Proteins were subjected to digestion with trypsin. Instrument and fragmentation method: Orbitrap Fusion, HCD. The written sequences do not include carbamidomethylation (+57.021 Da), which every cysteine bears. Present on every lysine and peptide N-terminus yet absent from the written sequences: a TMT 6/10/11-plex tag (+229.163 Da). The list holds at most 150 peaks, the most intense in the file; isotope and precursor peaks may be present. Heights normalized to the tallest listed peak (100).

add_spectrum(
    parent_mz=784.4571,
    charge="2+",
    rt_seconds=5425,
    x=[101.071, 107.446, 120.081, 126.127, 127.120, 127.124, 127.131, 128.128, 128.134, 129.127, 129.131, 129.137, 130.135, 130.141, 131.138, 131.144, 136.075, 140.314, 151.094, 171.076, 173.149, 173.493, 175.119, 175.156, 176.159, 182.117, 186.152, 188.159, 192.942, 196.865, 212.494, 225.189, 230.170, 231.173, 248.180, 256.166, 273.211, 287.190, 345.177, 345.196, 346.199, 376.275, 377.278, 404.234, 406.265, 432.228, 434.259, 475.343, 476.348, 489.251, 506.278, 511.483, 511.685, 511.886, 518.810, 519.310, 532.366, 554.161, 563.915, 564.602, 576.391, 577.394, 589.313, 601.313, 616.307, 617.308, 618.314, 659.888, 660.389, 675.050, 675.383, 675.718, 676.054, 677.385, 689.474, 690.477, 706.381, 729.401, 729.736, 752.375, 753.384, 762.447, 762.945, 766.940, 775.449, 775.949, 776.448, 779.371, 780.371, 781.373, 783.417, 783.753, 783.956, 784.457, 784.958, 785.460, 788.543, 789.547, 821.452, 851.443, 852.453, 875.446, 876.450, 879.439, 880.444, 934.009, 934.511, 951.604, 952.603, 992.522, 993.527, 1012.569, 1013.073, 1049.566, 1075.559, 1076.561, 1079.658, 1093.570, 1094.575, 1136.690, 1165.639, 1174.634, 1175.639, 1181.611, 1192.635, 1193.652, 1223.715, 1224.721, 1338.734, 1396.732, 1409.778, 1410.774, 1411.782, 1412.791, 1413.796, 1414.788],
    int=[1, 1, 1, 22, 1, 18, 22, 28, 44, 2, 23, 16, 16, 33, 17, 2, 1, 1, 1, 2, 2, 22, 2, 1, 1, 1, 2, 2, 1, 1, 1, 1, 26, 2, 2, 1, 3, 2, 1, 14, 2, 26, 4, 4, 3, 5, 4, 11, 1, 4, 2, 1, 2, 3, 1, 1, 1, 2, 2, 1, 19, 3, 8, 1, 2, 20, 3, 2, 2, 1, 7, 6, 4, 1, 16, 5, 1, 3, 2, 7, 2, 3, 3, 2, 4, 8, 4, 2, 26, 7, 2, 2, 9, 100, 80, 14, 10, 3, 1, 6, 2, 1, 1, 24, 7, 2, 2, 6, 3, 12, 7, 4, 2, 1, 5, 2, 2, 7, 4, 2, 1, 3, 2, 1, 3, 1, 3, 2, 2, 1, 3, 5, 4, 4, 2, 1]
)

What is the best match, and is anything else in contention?
1) DSGQYVLTVK	99%

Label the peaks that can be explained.
Q immonium at 101.071, reporter at 126.127, reporter at 127.120, reporter at 127.124, reporter at 127.131, reporter at 128.128, reporter at 128.134, reporter at 129.127, reporter at 129.131, reporter at 129.137, reporter at 130.135, reporter at 130.141, reporter at 131.138, reporter at 131.144, Y immonium at 136.075, tag ion at 230.170, tag ion isotope at 231.173, b1+ at 345.196, b1+ isotope at 346.199, y1+ at 376.275, y1+ isotope at 377.278, a2+ at 404.234, b2+ at 432.228, y2+ at 475.343, y2+ isotope at 476.348, b3+ at 489.251, y3+ at 576.391, y3+ isotope at 577.394, a4+ at 589.313, b4+ at 617.308, b4+ isotope at 618.314, y4+ at 689.474, y4+ isotope at 690.477, a5+ at 752.375, a5+ isotope at 753.384, p-H2O++ at 775.449, p-NH3++ at 775.949, p-NH3++ isotope at 776.448, b5+ at 780.371, b5+ isotope at 781.373, p++ at 784.457, p++ isotope at 784.958, p++ 2nd isotope at 785.460, y5+ at 788.543, y5+ isotope at 789.547, a6+ at 851.443, a6+ isotope at 852.453, b6+ at 879.439, b6+ isotope at 880.444, y6+ at 951.604, y6+ isotope at 952.603, b7+ at 992.522, b7+ isotope at 993.527, b8-H2O+ at 1075.559, b8-H2O+ isotope at 1076.561, y7+ at 1079.658, b8+ at 1093.570, b8+ isotope at 1094.575, y8+ at 1136.690, b9-H2O+ at 1174.634, b9-H2O+ isotope at 1175.639, b9+ at 1192.635, y9+ at 1223.715, y9+ isotope at 1224.721

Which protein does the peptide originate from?
Titin (A0A480SN35), residues 20631 to 20640; number of other genes with the same peptide: 18.